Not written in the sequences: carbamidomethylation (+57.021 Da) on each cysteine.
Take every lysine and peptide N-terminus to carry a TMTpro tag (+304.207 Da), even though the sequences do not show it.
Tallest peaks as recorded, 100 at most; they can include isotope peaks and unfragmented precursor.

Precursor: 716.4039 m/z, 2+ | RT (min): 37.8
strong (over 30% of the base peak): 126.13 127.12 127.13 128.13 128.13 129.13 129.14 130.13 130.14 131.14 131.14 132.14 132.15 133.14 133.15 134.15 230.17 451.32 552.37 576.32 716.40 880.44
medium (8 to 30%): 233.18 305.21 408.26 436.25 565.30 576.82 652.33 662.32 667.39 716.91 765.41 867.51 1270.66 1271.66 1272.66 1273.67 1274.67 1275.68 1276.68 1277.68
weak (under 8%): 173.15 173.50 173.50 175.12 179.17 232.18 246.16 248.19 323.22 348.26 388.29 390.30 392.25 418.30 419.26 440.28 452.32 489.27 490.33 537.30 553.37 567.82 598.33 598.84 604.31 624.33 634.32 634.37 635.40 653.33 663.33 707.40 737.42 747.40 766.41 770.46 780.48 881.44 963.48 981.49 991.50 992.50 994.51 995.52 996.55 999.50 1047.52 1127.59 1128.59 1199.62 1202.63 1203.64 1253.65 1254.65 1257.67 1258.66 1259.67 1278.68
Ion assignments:
mz,ion
451.32,y1 +K
552.37,y2 +T
667.39,y3 +D
780.48,y4 +I
867.51,y5 +S
996.55,y6 +E
436.25,b1 +M
565.30,b2 +E
652.33,b3 +S
765.41,b4 +I
880.44,b5 +D
981.49,b6 +T
634.32,b3-H2O
747.40,b4-H2O
963.48,b6-H2O
408.26,a1
537.30,a2
624.33,a3
737.42,a4
707.40,prec-H2O²⁺
716.40,prec²⁺
305.21,cleaved tag
126.13,tag reporter
127.12,tag reporter
127.13,tag reporter
128.13,tag reporter
128.13,tag reporter
129.13,tag reporter
129.14,tag reporter
130.13,tag reporter
130.14,tag reporter
131.14,tag reporter
131.14,tag reporter
132.14,tag reporter
132.15,tag reporter
133.14,tag reporter
133.15,tag reporter
134.15,tag reporter
452.32,y1 iso1
553.37,y2 iso1
653.33,b3 iso1
716.91,prec²⁺ iso1
766.41,b4 iso1
881.44,b5 iso1
Suggested sequence: MESIDTK 99%
Mods: only the fixed ones
Molecular formula: C49[13C]14H108N10[15N]4O20S
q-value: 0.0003
Measured neutral mass: 1430.793 Da
Residues whose order the peaks leave open: none

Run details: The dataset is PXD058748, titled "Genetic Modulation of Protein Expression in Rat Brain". The biological source of the sample is Rattus norvegicus. Enzyme used for proteolysis: trypsin. Mass spectrometer Orbitrap Fusion, fragmentation HCD.